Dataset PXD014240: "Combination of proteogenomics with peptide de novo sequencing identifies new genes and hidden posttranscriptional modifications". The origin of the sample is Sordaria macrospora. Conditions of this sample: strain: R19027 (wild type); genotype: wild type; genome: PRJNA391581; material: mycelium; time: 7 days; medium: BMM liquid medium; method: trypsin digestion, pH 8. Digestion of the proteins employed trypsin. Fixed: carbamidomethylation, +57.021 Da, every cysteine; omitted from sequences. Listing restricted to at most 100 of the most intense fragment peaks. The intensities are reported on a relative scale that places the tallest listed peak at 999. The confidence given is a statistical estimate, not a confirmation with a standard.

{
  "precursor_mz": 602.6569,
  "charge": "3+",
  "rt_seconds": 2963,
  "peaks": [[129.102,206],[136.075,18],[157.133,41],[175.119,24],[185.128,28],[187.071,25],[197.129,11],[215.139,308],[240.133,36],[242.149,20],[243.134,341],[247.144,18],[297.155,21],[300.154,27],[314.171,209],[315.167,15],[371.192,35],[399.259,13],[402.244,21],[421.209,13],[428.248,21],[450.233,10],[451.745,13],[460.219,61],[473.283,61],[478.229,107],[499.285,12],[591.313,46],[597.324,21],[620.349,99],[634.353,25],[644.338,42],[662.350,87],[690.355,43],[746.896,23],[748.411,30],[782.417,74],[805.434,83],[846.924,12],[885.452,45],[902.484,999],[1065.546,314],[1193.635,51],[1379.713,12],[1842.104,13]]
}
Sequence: LEALGEKYPGQFANLR [0.99]
Modified residues: none | Theoretical neutral mass: 1804.9472 Da | Bond coverage: 12 of 15 | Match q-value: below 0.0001 | Protein: 4-aminobutyrate aminotransferase (SMACR_01953, A0A8S8ZN27) | Organism: Sordaria macrospora | Neutral mass: 1804.949 Da | Residues the ladder does not order: L1-E2, G5-E6, N14-L15
Labelled peaks: 175.119 [y1] | 402.244 [y3] | 473.283 [y4] | 620.349 [y5] | 748.411 [y6] | 805.434 [y7] | 902.484 [y8] | 451.745 [y8^2+] | 1065.546 [y9] | 1193.635 [y10] | 597.324 [y10^2+] | 1379.713 [y12] | 690.355 [y12^2+] | 746.896 [y13^2+] | 782.417 [y14^2+] | 243.134 [b2] | 314.171 [b3] | 885.452 [y8-17] | 215.139 [a2] | 157.133 [internal AL-28] | 185.128 [internal AL] | 187.071 [internal GE] | 242.149 [internal ALG] | 297.155 [internal GEK-18] | 300.154 [internal LGE] | 315.167 [internal GEK] | 371.192 [internal EALG] | 421.209 [internal EKY] | 428.248 [internal LGEK] | 478.229 [internal GEKY] | 136.075 [imm(Y)]